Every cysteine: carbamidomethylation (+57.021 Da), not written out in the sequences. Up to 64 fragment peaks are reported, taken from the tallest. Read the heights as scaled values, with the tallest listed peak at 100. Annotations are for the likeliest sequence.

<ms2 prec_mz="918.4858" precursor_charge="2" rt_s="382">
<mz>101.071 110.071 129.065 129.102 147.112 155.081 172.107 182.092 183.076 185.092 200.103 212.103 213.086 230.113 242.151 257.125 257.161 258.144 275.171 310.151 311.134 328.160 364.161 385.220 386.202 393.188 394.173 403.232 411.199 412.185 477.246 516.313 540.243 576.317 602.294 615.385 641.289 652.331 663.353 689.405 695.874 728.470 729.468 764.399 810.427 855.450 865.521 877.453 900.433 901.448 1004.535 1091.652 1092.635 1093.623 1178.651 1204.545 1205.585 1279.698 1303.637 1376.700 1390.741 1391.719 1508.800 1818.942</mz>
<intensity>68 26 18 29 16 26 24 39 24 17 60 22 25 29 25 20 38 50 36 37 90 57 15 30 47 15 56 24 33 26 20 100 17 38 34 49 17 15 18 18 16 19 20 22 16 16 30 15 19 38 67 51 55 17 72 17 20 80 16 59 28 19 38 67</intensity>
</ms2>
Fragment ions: y4 = 516.313 | b3-NH3 = 311.134 | y11 = 1279.698 | y10 = 1178.651 | a1 = 101.071 | b2 = 200.103 | b3 = 328.160 | y2-NH3 = 258.144 | y5 = 615.385 | y3-NH3 = 386.202 | b2-H2O = 182.092 | y2-H2O = 257.161 | y13 = 1508.800 | internal PEHLV = 576.317 | b3-H2O = 310.151 | y2 = 275.171 | b11-H2O++ = 602.294 | b4-H2O = 411.199 | y3-H2O = 385.220 | y7 = 865.521 | y1-H2O = 129.102 | internal QT = 230.113 | y12-NH3 = 1390.741 | b4-NH3 = 412.185 | imm. H = 110.071 | internal LQ = 242.151 | b2-NH3 = 183.076 | y3 = 403.232 | a2 = 172.107 | internal QT-H2O = 212.103 | internal PEHL = 477.246 | internal QQ = 257.125 | y6 = 728.470 | internal SP = 185.092 | b11-NH3 = 1204.545 | b5-NH3 = 540.243 | b6-NH3 = 641.289 | y1 = 147.112 | y14-NH3++ = 810.427 | y12-NH3++ = 695.874 | b12-NH3 = 1303.637 | internal PEH = 364.161
Peptide: QAQTQTSPEHLVLQQK [99%]
Mods: none
Elemental formula: C78H130N24O27
Intensity explained: 69%
Bond coverage: 11 of 15

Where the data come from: Enzyme: trypsin. Instrument | Orbitrap Fusion Lumos.